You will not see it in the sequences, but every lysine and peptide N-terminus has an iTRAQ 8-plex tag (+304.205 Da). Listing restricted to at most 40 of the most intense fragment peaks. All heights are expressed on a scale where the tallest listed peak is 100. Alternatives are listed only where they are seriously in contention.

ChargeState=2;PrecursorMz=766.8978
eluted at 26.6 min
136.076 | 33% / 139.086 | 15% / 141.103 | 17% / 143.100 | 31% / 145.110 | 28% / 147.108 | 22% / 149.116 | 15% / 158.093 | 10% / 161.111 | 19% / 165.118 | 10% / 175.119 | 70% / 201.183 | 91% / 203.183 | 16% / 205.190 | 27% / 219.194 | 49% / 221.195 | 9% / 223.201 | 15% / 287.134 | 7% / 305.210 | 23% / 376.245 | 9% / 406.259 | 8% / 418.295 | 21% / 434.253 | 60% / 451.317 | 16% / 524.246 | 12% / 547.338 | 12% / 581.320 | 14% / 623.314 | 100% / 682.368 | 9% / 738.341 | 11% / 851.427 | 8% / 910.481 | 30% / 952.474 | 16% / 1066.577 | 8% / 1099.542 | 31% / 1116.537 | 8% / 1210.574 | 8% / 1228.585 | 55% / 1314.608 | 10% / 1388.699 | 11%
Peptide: EFTIDVGYER
Match confidence: 0.99
Error: -1.0 ppm
Intensity explained: 47%
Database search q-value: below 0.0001
Stretches of unproven order: Y8-E9
Ions assigned:
ion	m/z
y1	175.119
y4	524.246
y5	623.314
y6	738.341
y7	851.427
y8	952.474
y9	1099.542
b1	434.253
b2	581.320
b3	682.368
b5	910.481
b7	1066.577
y1-NH3	158.093
y2-NH3	287.134
a1	406.259
immonium Y	136.076
tag ion	305.210

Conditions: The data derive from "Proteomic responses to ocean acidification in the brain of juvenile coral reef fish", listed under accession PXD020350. The origin of the sample is Acanthochromis polyacanthus. The sample: material: whole brain; time: juvenile, 5 weeks old; extract: protein, tryptic peptides, SCX fractionated; mixed channels: control and elevated CO2 (short-term, long-term, inter-generational) for sensitive and tolerant parental phenotypes. For digestion, trypsin was used. The spectra were recorded on Q Exactive HF.